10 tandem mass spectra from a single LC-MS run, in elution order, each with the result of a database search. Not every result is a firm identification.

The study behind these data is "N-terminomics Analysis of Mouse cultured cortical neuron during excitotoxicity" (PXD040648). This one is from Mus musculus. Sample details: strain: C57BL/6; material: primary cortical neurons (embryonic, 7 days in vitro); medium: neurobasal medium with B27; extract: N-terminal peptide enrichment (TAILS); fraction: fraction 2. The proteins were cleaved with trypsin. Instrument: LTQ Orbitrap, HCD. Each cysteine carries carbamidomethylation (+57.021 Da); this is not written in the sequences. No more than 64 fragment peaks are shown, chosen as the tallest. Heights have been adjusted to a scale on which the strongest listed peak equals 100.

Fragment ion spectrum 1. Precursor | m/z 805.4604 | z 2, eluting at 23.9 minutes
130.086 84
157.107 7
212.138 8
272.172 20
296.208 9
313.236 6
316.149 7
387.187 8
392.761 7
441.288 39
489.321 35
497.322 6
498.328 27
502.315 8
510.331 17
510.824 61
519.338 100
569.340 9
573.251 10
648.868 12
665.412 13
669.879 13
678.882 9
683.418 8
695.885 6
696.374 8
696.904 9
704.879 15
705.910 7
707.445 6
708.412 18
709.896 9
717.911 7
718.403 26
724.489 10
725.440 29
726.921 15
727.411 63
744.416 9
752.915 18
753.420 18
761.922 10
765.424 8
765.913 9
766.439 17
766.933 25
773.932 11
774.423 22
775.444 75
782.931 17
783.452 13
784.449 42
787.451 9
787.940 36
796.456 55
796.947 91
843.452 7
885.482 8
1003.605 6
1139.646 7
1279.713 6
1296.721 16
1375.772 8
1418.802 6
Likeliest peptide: [+28.0313]-ESAAADK[+28.0313]RPTVRPR (confidence 0.90)
Calculated mass: 1608.9060 Da
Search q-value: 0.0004
Annotation:
m/z 130.086: a1
m/z 157.107: y1-H2O
m/z 272.172: y2
m/z 313.236: int(K[+28.0313]R)
m/z 316.149: b3
m/z 387.187: b4
m/z 510.331: y8-H2O++
m/z 510.824: y8-NH3++
m/z 519.338: y8++
m/z 573.251: b6
m/z 669.879: b12++
m/z 708.412: y6-NH3
m/z 709.896: b13-NH3++
m/z 717.911: y13-H2O++
m/z 718.403: b13++
m/z 725.440: y6
m/z 726.921: y13++
m/z 796.456: precursor-H2O++
m/z 796.947: precursor-NH3++
m/z 885.482: b8

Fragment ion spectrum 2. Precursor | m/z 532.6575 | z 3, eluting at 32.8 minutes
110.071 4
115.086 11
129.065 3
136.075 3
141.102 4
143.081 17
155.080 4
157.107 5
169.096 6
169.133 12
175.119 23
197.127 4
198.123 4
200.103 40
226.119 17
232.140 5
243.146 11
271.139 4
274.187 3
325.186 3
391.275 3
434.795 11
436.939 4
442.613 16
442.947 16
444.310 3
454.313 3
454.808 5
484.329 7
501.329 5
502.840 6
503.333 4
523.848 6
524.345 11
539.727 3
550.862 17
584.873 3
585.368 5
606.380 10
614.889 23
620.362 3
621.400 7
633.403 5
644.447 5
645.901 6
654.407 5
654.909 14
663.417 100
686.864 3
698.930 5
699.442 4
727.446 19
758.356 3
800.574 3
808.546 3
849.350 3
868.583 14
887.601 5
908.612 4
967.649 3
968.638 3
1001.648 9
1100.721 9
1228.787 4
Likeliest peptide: AAGAPQVNSK[+28.0313]LVTK[+28.0313]R (confidence 0.90)
Calculated mass: 1594.9519 Da
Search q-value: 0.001
Annotation:
m/z 115.086: a2
m/z 129.065: int(AG)
m/z 141.102: int(AP-CO)
m/z 143.081: b2
m/z 157.107: y1-H2O
m/z 169.096: int(AP)
m/z 175.119: y1
m/z 198.123: int(PQ-CO)
m/z 200.103: b3
m/z 226.119: int(PQ)
m/z 243.146: a4
m/z 271.139: b4
m/z 325.186: int(PQV)
m/z 444.310: y7++
m/z 501.329: y8++
m/z 550.862: y9++
m/z 606.380: y10-NH3++
m/z 614.889: y10++
m/z 644.447: y5
m/z 654.407: y11-H2O++
m/z 654.909: y11-NH3++
m/z 663.417: y11++
m/z 698.930: y12++
m/z 727.446: y13++
m/z 800.574: y6
m/z 887.601: y7
m/z 1001.648: y8
m/z 1100.721: y9
m/z 1228.787: y10

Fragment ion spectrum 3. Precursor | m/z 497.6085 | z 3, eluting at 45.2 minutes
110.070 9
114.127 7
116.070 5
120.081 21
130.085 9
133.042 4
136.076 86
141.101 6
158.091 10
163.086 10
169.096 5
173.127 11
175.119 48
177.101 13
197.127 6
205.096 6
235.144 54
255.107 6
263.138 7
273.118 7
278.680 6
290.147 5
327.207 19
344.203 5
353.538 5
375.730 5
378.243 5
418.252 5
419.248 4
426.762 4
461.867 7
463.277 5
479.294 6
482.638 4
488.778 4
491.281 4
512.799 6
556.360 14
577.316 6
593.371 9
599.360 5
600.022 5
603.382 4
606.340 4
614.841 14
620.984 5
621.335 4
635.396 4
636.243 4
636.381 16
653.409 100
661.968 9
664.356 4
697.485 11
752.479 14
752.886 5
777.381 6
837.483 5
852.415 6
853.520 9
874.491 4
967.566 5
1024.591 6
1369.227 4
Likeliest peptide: YVGFGNTVPPQK[+28.0313]R (confidence 0.85)
Calculated mass: 1489.8041 Da
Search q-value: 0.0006
Annotation:
m/z 120.081: immonium F
m/z 136.076: immonium Y
m/z 158.091: y1-NH3
m/z 175.119: y1
m/z 177.101: int(GF-CO)
m/z 197.127: int(VP)
m/z 205.096: int(GF)
m/z 235.144: a2
m/z 255.107: int(GNT-H2O)
m/z 263.138: b2
m/z 273.118: int(GNT)
m/z 278.680: y4++
m/z 327.207: y5++
m/z 479.294: int(PPQK[+28.0313])
m/z 512.799: y9++
m/z 556.360: y4
m/z 614.841: y11++
m/z 636.381: y5-NH3
m/z 653.409: y5
m/z 752.479: y6
m/z 853.520: y7
m/z 967.566: y8
m/z 1024.591: y9

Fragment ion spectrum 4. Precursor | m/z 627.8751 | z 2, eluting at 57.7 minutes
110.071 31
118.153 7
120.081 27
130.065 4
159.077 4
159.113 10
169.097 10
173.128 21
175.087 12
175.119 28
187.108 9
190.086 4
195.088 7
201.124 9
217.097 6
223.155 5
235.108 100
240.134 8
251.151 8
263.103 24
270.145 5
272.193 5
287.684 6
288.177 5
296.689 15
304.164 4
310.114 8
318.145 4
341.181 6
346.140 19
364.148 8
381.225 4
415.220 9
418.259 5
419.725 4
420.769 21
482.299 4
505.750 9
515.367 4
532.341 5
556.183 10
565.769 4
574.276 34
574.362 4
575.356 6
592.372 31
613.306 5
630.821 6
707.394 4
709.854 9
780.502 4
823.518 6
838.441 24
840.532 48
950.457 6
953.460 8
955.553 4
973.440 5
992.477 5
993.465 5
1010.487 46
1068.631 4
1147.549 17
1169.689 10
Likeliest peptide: [+28.0313]-GTLDPVEK[+28.0313]ALR (confidence 0.90)
Calculated mass: 1253.7343 Da
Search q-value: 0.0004
Annotation:
m/z 159.113: a2
m/z 169.097: b2-H2O
m/z 175.119: y1
m/z 187.108: b2
m/z 415.220: b4
m/z 420.769: y7++
m/z 482.299: int(PVEK[+28.0313])
m/z 515.367: y4
m/z 840.532: y7
m/z 955.553: y8
m/z 1169.689: y10

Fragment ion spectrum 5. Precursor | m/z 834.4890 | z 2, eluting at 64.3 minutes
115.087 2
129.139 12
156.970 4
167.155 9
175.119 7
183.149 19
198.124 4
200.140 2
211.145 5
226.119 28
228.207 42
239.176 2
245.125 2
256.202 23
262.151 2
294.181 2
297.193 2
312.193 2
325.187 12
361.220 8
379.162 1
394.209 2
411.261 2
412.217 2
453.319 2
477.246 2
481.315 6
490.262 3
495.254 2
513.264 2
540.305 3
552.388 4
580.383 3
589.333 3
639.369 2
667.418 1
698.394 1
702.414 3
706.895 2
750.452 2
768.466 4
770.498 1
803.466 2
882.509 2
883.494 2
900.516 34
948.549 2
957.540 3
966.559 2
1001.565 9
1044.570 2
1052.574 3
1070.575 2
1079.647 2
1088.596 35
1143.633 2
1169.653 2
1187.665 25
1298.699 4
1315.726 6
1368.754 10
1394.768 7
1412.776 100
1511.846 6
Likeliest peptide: [+28.0313]-KVPQVSTPTLVEVSR (confidence 0.55) or K[+28.0313]VPQVSTPTLVEVSR (confidence 0.35)
Annotation (top candidate):
m/z 129.139: a1
m/z 175.119: y1
m/z 198.124: int(PQ-CO)
m/z 226.119: int(PQ)
m/z 228.207: a2
m/z 239.176: b2-NH3
m/z 245.125: y2-NH3
m/z 256.202: b2
m/z 262.151: y2
m/z 294.181: int(PTL-H2O)
m/z 312.193: int(PTL)
m/z 325.187: int(VPQ)
m/z 361.220: y3
m/z 411.261: int(PTLV)
m/z 412.217: int(PQVS)
m/z 453.319: a4
m/z 481.315: b4
m/z 490.262: y4
m/z 513.264: int(PQVST)
m/z 540.305: int(PTLVE)
m/z 552.388: a5
m/z 580.383: b5
m/z 589.333: y5
m/z 639.369: int(PTLVEV)
m/z 667.418: b6
m/z 702.414: y6
m/z 706.895: y13++
m/z 750.452: b7-H2O
m/z 768.466: b7
m/z 803.466: y7
m/z 882.509: y8-H2O
m/z 883.494: y8-NH3
m/z 900.516: y8
m/z 948.549: b9-H2O
m/z 966.559: b9
m/z 1001.565: y9
m/z 1079.647: b10
m/z 1088.596: y10
m/z 1169.653: y11-H2O
m/z 1187.665: y11
m/z 1298.699: y12-NH3
m/z 1315.726: y12
m/z 1394.768: y13-H2O
m/z 1412.776: y13
m/z 1511.846: y14

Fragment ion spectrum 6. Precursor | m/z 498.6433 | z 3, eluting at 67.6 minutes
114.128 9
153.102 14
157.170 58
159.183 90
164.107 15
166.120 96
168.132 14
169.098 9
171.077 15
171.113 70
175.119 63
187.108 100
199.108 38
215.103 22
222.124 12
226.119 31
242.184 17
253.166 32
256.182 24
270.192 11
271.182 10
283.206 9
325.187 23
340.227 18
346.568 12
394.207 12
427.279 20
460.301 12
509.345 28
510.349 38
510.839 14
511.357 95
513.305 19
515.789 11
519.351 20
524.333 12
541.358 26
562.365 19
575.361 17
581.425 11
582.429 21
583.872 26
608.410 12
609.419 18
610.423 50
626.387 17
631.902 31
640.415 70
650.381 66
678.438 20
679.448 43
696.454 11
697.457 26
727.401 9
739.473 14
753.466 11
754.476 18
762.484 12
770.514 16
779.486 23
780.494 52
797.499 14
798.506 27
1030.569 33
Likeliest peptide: DVLENK[+28.0313]LLPLRR (confidence 0.85)
Calculated mass: 1492.9089 Da
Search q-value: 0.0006
Annotation:
m/z 175.119: y1
m/z 187.108: a2
m/z 215.103: b2
m/z 271.182: y4++
m/z 427.279: y3-NH3
m/z 460.301: y11+++
m/z 510.839: y8-NH3++
m/z 513.305: int(LENK[+28.0313])
m/z 519.351: y8++
m/z 524.333: y4-NH3
m/z 541.358: y4
m/z 575.361: y9-NH3++
m/z 583.872: y9++
m/z 631.902: y10-NH3++
m/z 640.415: y10++
m/z 727.401: b6

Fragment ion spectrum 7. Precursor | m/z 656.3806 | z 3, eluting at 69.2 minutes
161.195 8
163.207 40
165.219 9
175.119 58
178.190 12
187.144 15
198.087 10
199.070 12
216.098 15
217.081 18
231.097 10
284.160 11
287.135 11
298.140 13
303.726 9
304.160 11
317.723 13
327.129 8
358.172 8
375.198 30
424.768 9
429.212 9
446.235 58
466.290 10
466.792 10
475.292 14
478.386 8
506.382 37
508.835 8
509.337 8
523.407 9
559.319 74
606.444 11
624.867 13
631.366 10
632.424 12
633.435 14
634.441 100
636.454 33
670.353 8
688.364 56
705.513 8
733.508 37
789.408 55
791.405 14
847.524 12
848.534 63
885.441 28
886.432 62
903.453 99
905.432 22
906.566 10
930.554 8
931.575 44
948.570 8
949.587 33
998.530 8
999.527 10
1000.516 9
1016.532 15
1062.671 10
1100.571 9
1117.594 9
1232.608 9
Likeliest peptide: [+32.0564]-K[+32.0564]TTLQVDTLNTELAAER (confidence 0.90)
Calculated mass: 1966.1186 Da
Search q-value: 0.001
Annotation:
m/z 165.219: a1
m/z 175.119: y1
m/z 198.087: int(NT-H2O)
m/z 199.070: int(DT-H2O)
m/z 216.098: int(NT)
m/z 217.081: int(DT)
m/z 231.097: int(TE)
m/z 287.135: y2-NH3
m/z 304.160: y2
m/z 358.172: y3-NH3
m/z 375.198: y3
m/z 429.212: y4-NH3
m/z 446.235: y4
m/z 559.319: y5
m/z 636.454: b5
m/z 670.353: y6-H2O
m/z 688.364: y6
m/z 789.408: y7
m/z 885.441: y8-H2O
m/z 886.432: y8-NH3
m/z 903.453: y8
m/z 998.530: y9-H2O
m/z 1016.532: y9
m/z 1117.594: y10
m/z 1232.608: y11

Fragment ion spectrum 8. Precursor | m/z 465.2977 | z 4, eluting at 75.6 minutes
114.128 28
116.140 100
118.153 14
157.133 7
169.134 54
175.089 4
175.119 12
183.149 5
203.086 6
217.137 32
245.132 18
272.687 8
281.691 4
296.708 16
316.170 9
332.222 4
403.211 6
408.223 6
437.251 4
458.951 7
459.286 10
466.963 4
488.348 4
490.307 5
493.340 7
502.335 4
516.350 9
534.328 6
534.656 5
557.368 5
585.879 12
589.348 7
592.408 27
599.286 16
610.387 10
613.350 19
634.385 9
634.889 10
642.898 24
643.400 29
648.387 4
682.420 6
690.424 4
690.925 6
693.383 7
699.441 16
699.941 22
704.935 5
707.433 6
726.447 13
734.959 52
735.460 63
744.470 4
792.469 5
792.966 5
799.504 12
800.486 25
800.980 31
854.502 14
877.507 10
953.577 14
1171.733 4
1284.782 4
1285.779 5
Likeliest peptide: [+32.0564]-ILMAINGK[+32.0564]VFDVTK[+32.0564]GR (confidence 0.90)
Calculated mass: 1857.1663 Da
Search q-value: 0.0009
Annotation:
m/z 118.153: a1
m/z 175.119: y1
m/z 296.708: y5++
m/z 316.170: int(LMA)
m/z 332.222: int(NGK[+32.0564])
m/z 490.307: y13+++
m/z 493.340: y4
m/z 557.368: y9++
m/z 585.879: y10++
m/z 592.408: y5
m/z 634.385: y11-NH3++
m/z 634.889: y11-NH3++ isotope
m/z 642.898: y11++
m/z 643.400: y11++ isotope
m/z 690.424: y12-H2O++
m/z 690.925: y12-NH3++
m/z 699.441: y12++
m/z 699.941: y12++ isotope
m/z 707.433: y6
m/z 726.447: y13-NH3++
m/z 734.959: y13++
m/z 735.460: y13++ isotope
m/z 800.486: y14++
m/z 854.502: y7
m/z 953.577: y8
m/z 1284.782: y11
m/z 1285.779: y11 isotope

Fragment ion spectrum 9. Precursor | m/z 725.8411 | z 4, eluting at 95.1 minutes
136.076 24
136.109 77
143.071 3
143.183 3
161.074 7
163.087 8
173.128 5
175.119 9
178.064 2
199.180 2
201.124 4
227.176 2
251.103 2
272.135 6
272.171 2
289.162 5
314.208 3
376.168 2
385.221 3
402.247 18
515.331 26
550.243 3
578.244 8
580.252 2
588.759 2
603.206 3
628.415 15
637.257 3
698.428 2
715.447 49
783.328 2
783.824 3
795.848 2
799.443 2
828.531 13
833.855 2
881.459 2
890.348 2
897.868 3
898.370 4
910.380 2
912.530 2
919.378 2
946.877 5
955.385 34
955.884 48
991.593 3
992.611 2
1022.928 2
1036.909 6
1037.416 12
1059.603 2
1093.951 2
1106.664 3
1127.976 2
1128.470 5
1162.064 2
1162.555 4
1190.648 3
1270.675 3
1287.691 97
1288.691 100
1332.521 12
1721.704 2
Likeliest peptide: CCTK[+28.0313]PESERMPCTEDYLSLILNR (confidence 0.85)
Calculated mass: 2899.3337 Da
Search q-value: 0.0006
Annotation:
m/z 136.076: immonium Y
m/z 175.119: y1
m/z 272.135: y2-NH3
m/z 289.162: y2
m/z 314.208: int(LSL)
m/z 385.221: y3-NH3
m/z 402.247: y3
m/z 515.331: y4
m/z 578.244: b4
m/z 580.252: b9-NH3++
m/z 588.759: b9++
m/z 603.206: int(PCTED)
m/z 628.415: y5
m/z 637.257: b15+++
m/z 715.447: y6
m/z 828.531: y7
m/z 897.868: b14++
m/z 898.370: b14++ isotope
m/z 946.877: b15-NH3++
m/z 955.385: b15++
m/z 955.884: b15++ isotope
m/z 991.593: y8
m/z 1036.909: b16++
m/z 1037.416: b16++ isotope
m/z 1127.976: b18-H2O++
m/z 1128.470: b18-H2O++ isotope
m/z 1162.064: y19++

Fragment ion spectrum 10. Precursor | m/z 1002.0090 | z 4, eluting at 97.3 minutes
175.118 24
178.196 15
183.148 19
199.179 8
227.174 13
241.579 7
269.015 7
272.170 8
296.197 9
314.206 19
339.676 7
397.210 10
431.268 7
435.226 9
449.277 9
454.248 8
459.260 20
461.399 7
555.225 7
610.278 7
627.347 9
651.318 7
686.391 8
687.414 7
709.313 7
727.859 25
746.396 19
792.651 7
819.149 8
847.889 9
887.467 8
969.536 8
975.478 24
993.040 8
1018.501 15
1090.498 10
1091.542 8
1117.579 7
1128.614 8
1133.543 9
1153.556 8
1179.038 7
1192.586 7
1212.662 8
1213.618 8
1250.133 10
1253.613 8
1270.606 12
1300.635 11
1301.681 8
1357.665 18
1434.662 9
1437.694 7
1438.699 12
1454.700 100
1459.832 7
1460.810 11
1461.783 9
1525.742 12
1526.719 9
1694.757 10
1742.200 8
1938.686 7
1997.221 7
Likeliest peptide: AARDM[+15.9949]LYQVLAAEEPSVRVLSYAPGPLDNDMQQLAR at M+1 (confidence 0.90)
Calculated mass: 4002.9932 Da
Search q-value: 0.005
Annotation:
m/z 175.118: y1
m/z 435.226: int(LSYA)
m/z 727.859: y13++
m/z 746.396: y6
m/z 975.478: y8
m/z 1090.498: y9
m/z 1253.613: b34+++
m/z 1300.635: y11
m/z 1301.681: b12-H2O
m/z 1357.665: y12
m/z 1437.694: y13-NH3
m/z 1438.699: y13-NH3 isotope
m/z 1454.700: y13
m/z 1525.742: y14